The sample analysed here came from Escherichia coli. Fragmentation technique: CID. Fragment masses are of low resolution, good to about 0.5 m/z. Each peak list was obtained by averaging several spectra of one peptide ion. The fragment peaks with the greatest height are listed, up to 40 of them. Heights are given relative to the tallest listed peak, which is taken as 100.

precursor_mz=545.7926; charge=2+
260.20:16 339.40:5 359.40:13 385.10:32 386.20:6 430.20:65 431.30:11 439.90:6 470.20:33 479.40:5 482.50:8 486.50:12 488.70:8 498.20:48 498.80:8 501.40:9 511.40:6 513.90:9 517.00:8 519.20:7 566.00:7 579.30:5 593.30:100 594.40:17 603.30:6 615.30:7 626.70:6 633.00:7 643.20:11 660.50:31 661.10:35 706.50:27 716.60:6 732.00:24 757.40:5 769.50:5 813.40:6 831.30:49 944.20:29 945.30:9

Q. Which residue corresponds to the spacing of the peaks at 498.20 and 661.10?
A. Spacing 162.90 -> tyrosine (Y), residue mass 163.06.

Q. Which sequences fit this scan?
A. {"Q(pyro)TGDLYAVLK": "99%"}

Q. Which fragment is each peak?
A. y2+ = 260.20, y3+ = 359.40, b4+ = 385.10, b4+ 13C = 386.20, y4+ = 430.20, y4+ 13C = 431.30, y8++ = 439.90, b5+ = 498.20, y5+ = 593.30, y5+ 13C = 594.40, b6-H2O+ = 643.20, b6+ = 661.10, y6+ = 706.50, b8-H2O+ = 813.40, b8+ = 831.30, b9+ = 944.20, b9+ 13C = 945.30

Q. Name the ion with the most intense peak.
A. m/z 593.30, ion y5+, the last 5 residues (YAVLK), charge 1+.

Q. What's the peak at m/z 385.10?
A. m/z 385.10 = b4+; the first 4 residues (QTGD), charge 1+.

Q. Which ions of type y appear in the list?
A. y2, y3, y4, y5, y6 and y8.